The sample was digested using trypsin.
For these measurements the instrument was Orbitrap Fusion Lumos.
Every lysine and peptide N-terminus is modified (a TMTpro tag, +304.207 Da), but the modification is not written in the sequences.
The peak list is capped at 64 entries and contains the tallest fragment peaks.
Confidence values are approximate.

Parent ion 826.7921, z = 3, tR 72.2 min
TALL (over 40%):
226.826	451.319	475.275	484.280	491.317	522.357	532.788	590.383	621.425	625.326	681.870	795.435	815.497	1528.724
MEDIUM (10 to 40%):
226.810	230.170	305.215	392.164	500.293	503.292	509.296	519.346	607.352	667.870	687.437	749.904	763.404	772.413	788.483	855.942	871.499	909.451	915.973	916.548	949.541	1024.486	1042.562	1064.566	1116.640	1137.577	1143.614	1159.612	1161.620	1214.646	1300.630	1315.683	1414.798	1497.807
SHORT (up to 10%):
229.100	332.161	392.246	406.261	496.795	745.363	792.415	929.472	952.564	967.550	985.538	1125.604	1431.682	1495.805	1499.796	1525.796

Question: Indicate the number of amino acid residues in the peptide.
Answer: 16 residues long.

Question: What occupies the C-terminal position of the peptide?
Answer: Lysine, symbol K.

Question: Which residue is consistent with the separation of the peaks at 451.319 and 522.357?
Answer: The gap equals 71.038 and corresponds to alanine (A), which has a residue mass of 71.037.

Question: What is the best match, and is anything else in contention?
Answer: RYPLDN[+0.9840]GQLYQGFVAK
Probability correct: 99%

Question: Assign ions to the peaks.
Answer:
532.788 → b6²⁺
522.357 → y2
451.319 → y1
475.275 → b5²⁺
625.326 → b8²⁺
681.870 → b9²⁺
621.425 → y3
1064.566 → b6
949.541 → b5
855.942 → b12²⁺
763.404 → b10²⁺
305.215 → cleaved tag
607.352 → b2-NH3
1414.798 → y10
1116.640 → y7
1497.807 → a10
929.472 → b13²⁺
1525.796 → b10

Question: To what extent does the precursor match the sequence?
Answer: The deviation from the calculated m/z of 826.7927 is -0.8 ppm.

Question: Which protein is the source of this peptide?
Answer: 2-oxoadipate dioxygenase/decarboxylase (Bd2420, Q6MKH3), residues 239 to 254.

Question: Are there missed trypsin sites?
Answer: The number of missed sites is 1: after R1.

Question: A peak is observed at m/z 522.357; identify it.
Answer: That's y2 at m/z 522.357, in other words the last 2 residues (AK), charge 1+.